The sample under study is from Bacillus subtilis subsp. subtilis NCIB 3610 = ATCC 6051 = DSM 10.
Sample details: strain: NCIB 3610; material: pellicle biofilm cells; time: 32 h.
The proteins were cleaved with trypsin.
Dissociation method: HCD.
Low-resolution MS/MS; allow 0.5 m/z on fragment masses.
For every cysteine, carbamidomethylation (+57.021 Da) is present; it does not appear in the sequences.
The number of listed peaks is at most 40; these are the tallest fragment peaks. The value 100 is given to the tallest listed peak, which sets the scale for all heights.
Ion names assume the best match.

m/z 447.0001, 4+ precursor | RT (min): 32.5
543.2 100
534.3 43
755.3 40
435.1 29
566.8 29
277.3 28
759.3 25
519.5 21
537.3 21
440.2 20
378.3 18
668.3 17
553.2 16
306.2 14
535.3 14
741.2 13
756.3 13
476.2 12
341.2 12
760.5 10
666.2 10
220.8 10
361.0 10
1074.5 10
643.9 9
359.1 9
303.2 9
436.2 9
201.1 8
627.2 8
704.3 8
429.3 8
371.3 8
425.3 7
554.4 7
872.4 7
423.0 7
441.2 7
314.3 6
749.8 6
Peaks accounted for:
ion	m/z
y3(2+)	220.8
y4(2+)	277.3
y2	303.2
y6(2+)	378.3
y3	440.2
y3 13C	441.2
y13(3+)	519.5
y14(3+)	543.2
y4	553.2
y4 13C	554.4
y15(3+)	566.8
y11(2+)	643.9
y5	668.3
y6	755.3
y6 13C	756.3
Candidate sequences:
- SAALRPFSSLSDLHRK (99%)
Modifications: none | Molecular formula: C78H129N25O23 | Theoretical neutral mass: 1783.9693 Da | Share of listed intensity explained: 52% | Source protein: Uric acid degradation bifunctional protein PucL (pucL, O32141) | Position in protein: 33-48 | Organism: Bacillus subtilis